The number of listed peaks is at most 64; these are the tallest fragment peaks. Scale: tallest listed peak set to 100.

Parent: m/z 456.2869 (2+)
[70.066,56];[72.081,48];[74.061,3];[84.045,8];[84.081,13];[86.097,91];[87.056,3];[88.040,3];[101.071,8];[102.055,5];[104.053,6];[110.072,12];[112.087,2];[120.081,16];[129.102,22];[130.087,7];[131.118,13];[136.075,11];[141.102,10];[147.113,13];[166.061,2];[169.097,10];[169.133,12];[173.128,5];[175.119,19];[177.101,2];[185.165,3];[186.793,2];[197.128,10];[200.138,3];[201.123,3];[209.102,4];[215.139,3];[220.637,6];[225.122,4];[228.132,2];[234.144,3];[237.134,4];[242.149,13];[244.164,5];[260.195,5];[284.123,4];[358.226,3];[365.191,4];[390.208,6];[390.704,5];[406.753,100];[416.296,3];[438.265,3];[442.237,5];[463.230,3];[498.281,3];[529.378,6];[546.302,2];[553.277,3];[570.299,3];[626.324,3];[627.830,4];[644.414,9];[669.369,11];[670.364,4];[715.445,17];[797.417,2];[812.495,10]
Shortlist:
- VPADLLKR, probability 0.99
Elemental formula: C41H74N12O11 | Monoisotopic mass: 910.5600 Da | Mass error: -0.8 ppm | Intensity explained: 62% | Backbone bonds with an ion: 6 of 7 | Precursor neutral mass: 910.559 Da | Residues whose order the peaks leave open: L6-K7
Peak identities: 406.753 y7++ | 86.097 imm L/I | 70.066 imm P | 72.081 imm V | 175.119 y1+ | 715.445 y6+ | 84.081 imm K-NH3 | 169.133 a2+ | 141.102 int(PA-CO) | 197.128 b2+ | 169.097 int(PA) | 812.495 y7+ | 644.414 y5+ | 529.378 y4+ | 284.123 int(PAD) | 358.226 y6++ | 88.040 imm D | 416.296 y3+ | 112.087 imm R-NH3

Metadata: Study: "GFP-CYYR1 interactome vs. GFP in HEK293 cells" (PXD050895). The sample was prepared from Homo sapiens. Recorded for this sample: strain: HEK293; material: cell lysate; extract: GFP-Trap affinity pull-down. Peptides were produced with trypsin as the protease. Peptides were fragmented with HCD and the spectra were recorded on Q Exactive HF-X.